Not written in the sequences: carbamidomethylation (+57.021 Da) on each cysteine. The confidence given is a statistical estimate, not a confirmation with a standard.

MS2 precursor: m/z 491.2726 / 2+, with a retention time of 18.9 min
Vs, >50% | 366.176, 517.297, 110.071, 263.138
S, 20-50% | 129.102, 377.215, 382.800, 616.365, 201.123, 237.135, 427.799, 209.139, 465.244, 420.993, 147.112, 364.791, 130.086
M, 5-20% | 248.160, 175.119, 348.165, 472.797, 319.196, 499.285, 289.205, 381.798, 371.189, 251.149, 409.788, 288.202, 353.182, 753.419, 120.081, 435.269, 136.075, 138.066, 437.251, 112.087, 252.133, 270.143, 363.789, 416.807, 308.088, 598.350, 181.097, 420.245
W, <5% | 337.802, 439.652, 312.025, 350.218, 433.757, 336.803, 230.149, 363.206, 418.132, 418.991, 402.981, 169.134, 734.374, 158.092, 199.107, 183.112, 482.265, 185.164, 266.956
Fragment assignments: y1 +K 147.11, y2 +T 248.16, y3 +A 319.20, y4 +T 420.25, y5 +P 517.30, y6 +V 616.37, y7 +H 753.42, y7²⁺ 377.22, y8²⁺ +L 433.76, b3 +DLH 366.18, b4 +V 465.24, b7 +PTA 734.37, y1-H2O 129.10, y1-NH3 130.09, y2-H2O 230.15, y5-H2O 499.29, y6-H2O 598.35, b3-H2O 348.17, a2 201.12, a4 437.25, parent-H2O²⁺ 482.27, int. PT-H2O 181.10, int. PT 199.11, int. HV-CO 209.14, int. HV 237.14, int. LH 251.15, int. PTA-H2O 252.13, int. PTA 270.14, int. LHV 350.22, int. PTAT 371.19, imm H 110.07
Best hit: DLHVPTATK, very high, 99%
PTMs: none | Elemental formula: C43H72N12O14 | Matched intensity: 65% | Bonds covered: 8 of 8 | Observed mass: 980.531 Da | Residues whose order the peaks leave open: none

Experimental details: For digestion, trypsin was used. Fragmentation was carried out by HCD, with Q Exactive as the instrument.